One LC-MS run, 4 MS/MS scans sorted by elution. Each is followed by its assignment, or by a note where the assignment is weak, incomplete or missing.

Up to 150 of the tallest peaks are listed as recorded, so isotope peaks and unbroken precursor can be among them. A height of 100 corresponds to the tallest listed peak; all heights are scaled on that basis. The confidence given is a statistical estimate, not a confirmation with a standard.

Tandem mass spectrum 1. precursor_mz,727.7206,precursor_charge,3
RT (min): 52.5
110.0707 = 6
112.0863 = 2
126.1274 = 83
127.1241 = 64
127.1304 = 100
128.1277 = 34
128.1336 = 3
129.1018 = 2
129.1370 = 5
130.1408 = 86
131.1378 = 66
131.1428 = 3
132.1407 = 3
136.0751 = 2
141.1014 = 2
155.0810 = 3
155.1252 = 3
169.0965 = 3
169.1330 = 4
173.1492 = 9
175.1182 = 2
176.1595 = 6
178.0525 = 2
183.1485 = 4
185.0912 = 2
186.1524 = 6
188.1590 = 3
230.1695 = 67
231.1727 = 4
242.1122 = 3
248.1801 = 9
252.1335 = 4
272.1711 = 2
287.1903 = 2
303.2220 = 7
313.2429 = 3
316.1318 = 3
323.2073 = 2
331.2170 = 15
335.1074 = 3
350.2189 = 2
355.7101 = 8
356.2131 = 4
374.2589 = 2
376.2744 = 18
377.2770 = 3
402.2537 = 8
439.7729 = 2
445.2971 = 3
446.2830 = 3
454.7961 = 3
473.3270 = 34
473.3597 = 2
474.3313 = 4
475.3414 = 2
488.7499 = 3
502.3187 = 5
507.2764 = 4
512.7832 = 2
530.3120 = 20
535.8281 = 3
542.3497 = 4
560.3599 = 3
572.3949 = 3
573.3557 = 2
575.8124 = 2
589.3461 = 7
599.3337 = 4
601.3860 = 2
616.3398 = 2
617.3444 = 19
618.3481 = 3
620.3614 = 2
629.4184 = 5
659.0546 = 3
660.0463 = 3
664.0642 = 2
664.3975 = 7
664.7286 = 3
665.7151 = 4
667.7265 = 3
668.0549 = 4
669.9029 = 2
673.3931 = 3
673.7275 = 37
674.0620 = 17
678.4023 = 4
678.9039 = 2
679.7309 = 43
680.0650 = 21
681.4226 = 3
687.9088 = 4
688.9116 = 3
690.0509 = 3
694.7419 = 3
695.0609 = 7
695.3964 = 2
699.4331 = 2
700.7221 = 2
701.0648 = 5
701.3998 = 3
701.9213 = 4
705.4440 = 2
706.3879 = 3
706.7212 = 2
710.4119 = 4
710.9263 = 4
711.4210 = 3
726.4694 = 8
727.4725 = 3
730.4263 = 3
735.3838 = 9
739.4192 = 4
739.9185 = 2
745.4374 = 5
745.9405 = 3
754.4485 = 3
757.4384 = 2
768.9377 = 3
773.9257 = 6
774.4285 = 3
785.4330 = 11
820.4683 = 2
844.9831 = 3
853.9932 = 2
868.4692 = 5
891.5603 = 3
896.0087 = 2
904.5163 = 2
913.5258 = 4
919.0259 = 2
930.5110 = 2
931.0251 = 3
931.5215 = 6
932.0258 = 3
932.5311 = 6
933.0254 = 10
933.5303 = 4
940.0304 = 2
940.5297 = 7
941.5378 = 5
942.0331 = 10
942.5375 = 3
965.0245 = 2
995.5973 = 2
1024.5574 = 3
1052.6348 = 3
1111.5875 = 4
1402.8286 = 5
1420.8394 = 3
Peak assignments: 376.2744 y1 +K[TMT6plex] | 473.3270 y2 +P | 560.3599 y3 +S | 575.8124 y8^2 | 331.2170 b1 +[TMT6plex]-T | 402.2537 b2 +A | 530.3120 b3 +Q | 617.3444 b4 +S | 785.4330 b6 +PA | 542.3497 y3-H2O | 272.1711 y3-NH3^2 | 699.4331 y4-NH3 | 350.2189 y4-NH3^2 | 454.7961 y6-H2O^2 | 1052.6348 y8-H3PO4 | 616.3398 y9-H2O^2 | 599.3337 b4-H2O | 868.4692 b7-CH4SO | 1024.5574 b9-CH4SO | 303.2220 a1 | 374.2589 a2 | 502.3187 a3 | 589.3461 a4 | 757.4384 a6 | 695.0609 prec-H3PO4^3 | 706.3879 prec-CH4SO^3 | 316.1318 internal PAM[Oxidation] | 112.0863 R-NH3 immonium | 230.1695 whole tag | 126.1274 reporter | 127.1241 reporter | 127.1304 reporter | 128.1277 reporter | 128.1336 reporter | 129.1370 reporter | 130.1408 reporter | 131.1378 reporter | 131.1428 reporter | 132.1407 reporter M+1 | 231.1727 whole tag M+1 | 377.2770 y1 M+1 | 474.3313 y2 M+1 | 618.3481 b4 M+1 | 695.3964 prec-H3PO4^3 M+1 | 706.7212 prec-CH4SO^3 M+1
Top candidate: [TMT6plex]-TAQSPAM[Oxidation]VGS[Phospho]PIRSPK[TMT6plex] (0.65); else [TMT6plex]-TAQSPAM[Oxidation]VGSPIRS[Phospho]PK[TMT6plex] (0.35)
The peaks do not settle the modification site.
From protein: Transcription initiation factor TFIID subunit 3 (TAF3, Q5VWG9)
Species: Homo sapiens

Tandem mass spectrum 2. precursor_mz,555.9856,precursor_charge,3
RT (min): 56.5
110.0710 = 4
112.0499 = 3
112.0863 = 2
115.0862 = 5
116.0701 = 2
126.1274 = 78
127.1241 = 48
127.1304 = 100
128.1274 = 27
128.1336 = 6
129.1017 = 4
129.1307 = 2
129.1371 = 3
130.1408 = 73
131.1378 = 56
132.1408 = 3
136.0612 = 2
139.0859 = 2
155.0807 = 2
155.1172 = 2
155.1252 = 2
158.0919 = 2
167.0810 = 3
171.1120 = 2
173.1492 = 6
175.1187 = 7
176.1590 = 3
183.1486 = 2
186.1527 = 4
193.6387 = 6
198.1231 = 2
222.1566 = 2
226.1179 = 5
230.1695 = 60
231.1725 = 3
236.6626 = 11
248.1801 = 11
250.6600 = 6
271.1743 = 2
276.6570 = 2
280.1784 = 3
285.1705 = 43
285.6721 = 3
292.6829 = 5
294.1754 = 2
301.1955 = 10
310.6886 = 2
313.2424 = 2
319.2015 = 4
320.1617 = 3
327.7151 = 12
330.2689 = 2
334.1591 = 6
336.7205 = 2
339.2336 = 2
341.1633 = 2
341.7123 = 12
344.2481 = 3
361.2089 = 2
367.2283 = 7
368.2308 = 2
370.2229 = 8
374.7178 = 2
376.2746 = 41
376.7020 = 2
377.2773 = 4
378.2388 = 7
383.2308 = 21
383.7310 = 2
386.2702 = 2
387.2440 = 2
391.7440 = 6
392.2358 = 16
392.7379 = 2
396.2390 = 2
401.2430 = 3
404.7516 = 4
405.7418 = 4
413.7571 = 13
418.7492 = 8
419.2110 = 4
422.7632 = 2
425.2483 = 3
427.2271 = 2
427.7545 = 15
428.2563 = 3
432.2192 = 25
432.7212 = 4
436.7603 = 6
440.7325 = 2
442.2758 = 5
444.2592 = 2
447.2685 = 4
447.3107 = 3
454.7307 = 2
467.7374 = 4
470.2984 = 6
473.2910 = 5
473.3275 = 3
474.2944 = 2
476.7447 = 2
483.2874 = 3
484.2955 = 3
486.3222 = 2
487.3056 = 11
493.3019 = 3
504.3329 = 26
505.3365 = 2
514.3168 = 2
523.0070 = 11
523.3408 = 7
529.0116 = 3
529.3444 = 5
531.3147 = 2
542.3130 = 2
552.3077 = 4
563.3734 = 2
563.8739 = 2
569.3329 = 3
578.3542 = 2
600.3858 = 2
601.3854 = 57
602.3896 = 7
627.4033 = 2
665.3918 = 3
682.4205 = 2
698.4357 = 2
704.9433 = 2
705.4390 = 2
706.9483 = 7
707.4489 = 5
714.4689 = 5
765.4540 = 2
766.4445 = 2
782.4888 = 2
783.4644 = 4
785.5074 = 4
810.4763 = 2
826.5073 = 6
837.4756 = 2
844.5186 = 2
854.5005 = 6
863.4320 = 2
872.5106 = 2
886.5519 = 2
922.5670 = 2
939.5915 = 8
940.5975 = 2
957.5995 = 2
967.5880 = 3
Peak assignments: 376.2746 y1 +K[TMT6plex] | 504.3329 y2 +Q | 601.3854 y3 +P | 301.1955 y3^2 | 714.4689 y4 +L | 785.5074 y5 +A | 886.5519 y6 +T | 386.2702 b1 +[TMT6plex]-R | 193.6387 b1^2 | 250.6600 b2^2 +N | 334.1591 b3^2 +S[Phospho] | 476.7447 b6^2 +LTA | 486.3222 y2-H2O | 487.3056 y2-NH3 | 292.6829 y3-NH3^2 | 483.2874 b2-NH3 | 569.3329 b3-H3PO4 | 285.1705 b3-H3PO4^2 | 682.4205 b4-H3PO4 | 341.7123 b4-H3PO4^2 | 783.4644 b5-H3PO4 | 863.4320 b5-H2O | 392.2358 b5-H3PO4^2 | 432.2192 b5-H2O^2 | 854.5005 b6-H3PO4 | 427.7545 b6-H3PO4^2 | 467.7374 b6-H2O^2 | 967.5880 b7-H3PO4 | 484.2955 b7-H3PO4^2 | 198.1231 internal PQ-CO | 226.1179 internal PQ | 383.2308 internal TALP | 112.0863 R-NH3 immonium | 230.1695 whole tag | 126.1274 reporter | 127.1241 reporter | 127.1304 reporter | 128.1274 reporter | 128.1336 reporter | 129.1307 reporter | 129.1371 reporter | 130.1408 reporter | 131.1378 reporter | 132.1408 reporter M+1 | 231.1725 whole tag M+1 | 285.6721 b3-H3PO4^2 M+1 | 377.2773 y1 M+1 | 392.7379 b5-H3PO4^2 M+1 | 428.2563 b6-H3PO4^2 M+1 | 432.7212 b5-H2O^2 M+1 | 505.3365 y2 M+1 | 602.3896 y3 M+1
Top candidate: [TMT6plex]-RNS[Phospho]LTALPQK[TMT6plex] (0.99)
Calculated mass: 1664.9381 Da
Bonds covered: 9 of 9
From protein: Transforming growth factor beta activator LRRC33 (NRROS, Q86YC3)
Species: Homo sapiens

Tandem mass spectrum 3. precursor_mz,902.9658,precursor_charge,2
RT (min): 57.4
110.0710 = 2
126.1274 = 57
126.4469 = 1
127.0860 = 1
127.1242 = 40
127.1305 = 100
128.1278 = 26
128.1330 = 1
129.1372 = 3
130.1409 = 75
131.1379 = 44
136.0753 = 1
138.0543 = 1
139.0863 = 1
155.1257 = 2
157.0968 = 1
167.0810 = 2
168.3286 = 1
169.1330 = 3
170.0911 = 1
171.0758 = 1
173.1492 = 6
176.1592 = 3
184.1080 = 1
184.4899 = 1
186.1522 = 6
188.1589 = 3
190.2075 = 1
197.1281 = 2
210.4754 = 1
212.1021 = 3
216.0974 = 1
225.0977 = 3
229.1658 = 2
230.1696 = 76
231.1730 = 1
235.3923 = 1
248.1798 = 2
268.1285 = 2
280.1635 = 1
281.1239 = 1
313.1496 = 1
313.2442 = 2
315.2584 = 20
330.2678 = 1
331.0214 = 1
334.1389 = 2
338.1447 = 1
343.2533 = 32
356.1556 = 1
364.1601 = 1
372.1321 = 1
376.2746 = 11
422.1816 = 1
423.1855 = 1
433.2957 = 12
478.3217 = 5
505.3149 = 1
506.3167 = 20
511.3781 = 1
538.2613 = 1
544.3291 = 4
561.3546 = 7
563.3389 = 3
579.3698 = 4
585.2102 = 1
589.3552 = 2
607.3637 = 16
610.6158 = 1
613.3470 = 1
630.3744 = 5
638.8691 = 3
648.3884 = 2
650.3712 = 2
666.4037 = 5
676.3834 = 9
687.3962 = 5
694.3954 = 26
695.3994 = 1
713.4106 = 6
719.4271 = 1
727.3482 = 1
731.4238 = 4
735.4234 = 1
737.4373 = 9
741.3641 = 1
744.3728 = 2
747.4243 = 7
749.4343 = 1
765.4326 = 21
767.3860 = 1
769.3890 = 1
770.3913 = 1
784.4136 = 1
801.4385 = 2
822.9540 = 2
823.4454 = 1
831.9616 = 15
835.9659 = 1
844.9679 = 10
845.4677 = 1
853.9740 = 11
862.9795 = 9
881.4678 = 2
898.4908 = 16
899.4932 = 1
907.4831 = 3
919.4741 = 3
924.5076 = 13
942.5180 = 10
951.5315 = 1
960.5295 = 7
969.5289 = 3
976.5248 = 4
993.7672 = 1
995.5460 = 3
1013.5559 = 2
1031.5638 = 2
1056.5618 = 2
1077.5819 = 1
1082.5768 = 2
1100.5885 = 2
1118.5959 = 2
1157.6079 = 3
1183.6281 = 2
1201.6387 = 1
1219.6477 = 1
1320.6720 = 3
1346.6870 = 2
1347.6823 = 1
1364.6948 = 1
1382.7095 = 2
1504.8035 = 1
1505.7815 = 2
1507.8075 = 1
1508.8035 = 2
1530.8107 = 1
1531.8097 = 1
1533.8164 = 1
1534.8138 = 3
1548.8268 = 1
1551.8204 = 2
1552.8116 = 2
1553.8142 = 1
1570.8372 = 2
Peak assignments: 376.2746 y1 +K[TMT6plex] | 433.2957 y2 +G | 561.3546 y3 +Q | 648.3884 y4 +S | 343.2533 b1 +[TMT6plex]-L | 506.3167 b2 +Y | 607.3637 b3 +T | 694.3954 b4 +S | 765.4326 b5 +A | 976.5248 b7 +PN | 544.3291 y3-NH3 | 630.3744 y4-H2O | 731.4238 y5-H3PO4 | 942.5180 y7-H3PO4 | 1013.5559 y8-H3PO4 | 1100.5885 y9-H3PO4 | 1201.6387 y10-H3PO4 | 1364.6948 y11-H3PO4 | 589.3552 b3-H2O | 676.3834 b4-H2O | 747.4243 b5-H2O | 315.2584 a1 | 478.3217 a2 | 579.3698 a3 | 666.4037 a4 | 737.4373 a5 | 853.9740 prec-H3PO4^2 | 184.1080 internal PN-CO | 212.1021 internal PN | 216.0974 internal SQ | 423.1855 internal YTSA | 136.0753 Y immonium | 230.1696 whole tag | 126.1274 reporter | 127.1242 reporter | 127.1305 reporter | 128.1278 reporter | 128.1330 reporter | 129.1372 reporter | 130.1409 reporter | 131.1379 reporter | 231.1730 whole tag M+1 | 695.3994 b4 M+1
Top candidate: [TMT6plex]-LYTSAPNT[Phospho]SQGK[TMT6plex] (0.65); else [TMT6plex]-LYTSAPNTS[Phospho]QGK[TMT6plex] (0.35)
The peaks do not settle the modification site.
From protein: Deoxynucleotidyltransferase terminal-interacting protein 2 (DNTTIP2, Q5QJE6)
Species: Homo sapiens

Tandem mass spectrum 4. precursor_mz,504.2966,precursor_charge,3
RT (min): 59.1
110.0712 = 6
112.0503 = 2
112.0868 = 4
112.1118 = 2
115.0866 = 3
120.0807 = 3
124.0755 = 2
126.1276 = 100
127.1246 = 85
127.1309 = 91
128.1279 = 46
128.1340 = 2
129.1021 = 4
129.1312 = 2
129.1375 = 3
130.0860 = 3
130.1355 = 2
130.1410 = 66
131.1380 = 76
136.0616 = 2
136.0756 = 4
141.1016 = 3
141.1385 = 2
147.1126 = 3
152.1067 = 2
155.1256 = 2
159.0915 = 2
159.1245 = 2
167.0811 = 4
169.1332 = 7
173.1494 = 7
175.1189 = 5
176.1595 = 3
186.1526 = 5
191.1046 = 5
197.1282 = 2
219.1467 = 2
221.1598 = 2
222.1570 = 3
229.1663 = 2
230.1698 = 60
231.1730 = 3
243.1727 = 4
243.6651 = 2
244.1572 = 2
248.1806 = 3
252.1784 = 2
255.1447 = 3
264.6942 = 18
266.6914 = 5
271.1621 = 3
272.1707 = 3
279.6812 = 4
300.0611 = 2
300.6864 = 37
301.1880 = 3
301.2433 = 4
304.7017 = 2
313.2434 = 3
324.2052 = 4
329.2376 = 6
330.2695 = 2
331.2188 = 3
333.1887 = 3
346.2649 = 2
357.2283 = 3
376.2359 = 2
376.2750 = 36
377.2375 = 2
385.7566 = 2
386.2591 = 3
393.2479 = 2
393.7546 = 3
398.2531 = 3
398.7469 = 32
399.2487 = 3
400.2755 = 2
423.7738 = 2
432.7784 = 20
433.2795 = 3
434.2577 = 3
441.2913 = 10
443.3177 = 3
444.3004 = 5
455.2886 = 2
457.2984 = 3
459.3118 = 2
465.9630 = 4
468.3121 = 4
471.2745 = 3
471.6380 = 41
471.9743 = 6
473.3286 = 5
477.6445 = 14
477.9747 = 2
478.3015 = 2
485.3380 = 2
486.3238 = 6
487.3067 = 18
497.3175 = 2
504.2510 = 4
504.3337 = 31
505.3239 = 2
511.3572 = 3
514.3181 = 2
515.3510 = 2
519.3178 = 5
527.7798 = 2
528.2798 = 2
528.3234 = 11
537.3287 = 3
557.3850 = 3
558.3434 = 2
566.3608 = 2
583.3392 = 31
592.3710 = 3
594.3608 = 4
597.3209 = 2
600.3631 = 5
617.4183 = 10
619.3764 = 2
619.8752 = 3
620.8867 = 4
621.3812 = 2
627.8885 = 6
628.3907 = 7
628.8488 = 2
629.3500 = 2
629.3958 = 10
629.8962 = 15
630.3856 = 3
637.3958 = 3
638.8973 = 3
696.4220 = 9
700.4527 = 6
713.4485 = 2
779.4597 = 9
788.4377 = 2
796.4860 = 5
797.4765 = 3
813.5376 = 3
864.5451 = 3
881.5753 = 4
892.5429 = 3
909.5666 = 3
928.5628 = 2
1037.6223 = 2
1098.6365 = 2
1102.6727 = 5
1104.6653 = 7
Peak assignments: 376.2750 y1 +K[TMT6plex] | 617.4183 y3 +IQ | 329.2376 b1 +[TMT6plex]-V | 485.3380 b2 +R | 243.1727 b2^2 | 600.3631 b3 +D | 300.6864 b3^2 | 713.4485 b4 +L | 357.2283 b4^2 | 486.3238 y2-H2O | 487.3067 y2-NH3 | 244.1572 y2-NH3^2 | 700.4527 y4-H3PO4 | 813.5376 y5-H3PO4 | 928.5628 y6-H3PO4 | 468.3121 b2-NH3 | 583.3392 b3-NH3 | 696.4220 b4-NH3 | 796.4860 b5-H3PO4 | 398.7469 b5-H3PO4^2 | 909.5666 b6-H3PO4 | 455.2886 b6-H3PO4^2 | 1037.6223 b7-H3PO4 | 519.3178 b7-H3PO4^2 | 301.2433 a1 | 471.6380 prec-H3PO4^3 | 112.0868 R-NH3 immonium | 230.1698 whole tag | 126.1276 reporter | 127.1246 reporter | 127.1309 reporter | 128.1279 reporter | 128.1340 reporter | 129.1312 reporter | 129.1375 reporter | 130.1355 reporter | 130.1410 reporter | 131.1380 reporter | 231.1730 whole tag M+1 | 301.1880 b3^2 M+1 | 399.2487 b5-H3PO4^2 M+1 | 471.9743 prec-H3PO4^3 M+1
Top candidate: [TMT6plex]-VRDLT[Phospho]IQK[TMT6plex] (0.99)
Calculated mass: 1509.8686 Da
Bonds covered: 6 of 7
From protein: Aspartate--tRNA ligase, cytoplasmic (DARS1, P14868)
Species: Homo sapiens

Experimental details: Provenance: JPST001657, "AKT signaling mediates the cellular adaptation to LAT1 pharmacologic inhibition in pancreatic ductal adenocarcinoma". The biological source of the sample is Homo sapiens. Digested with trypsin. Data were collected on Q Exactive.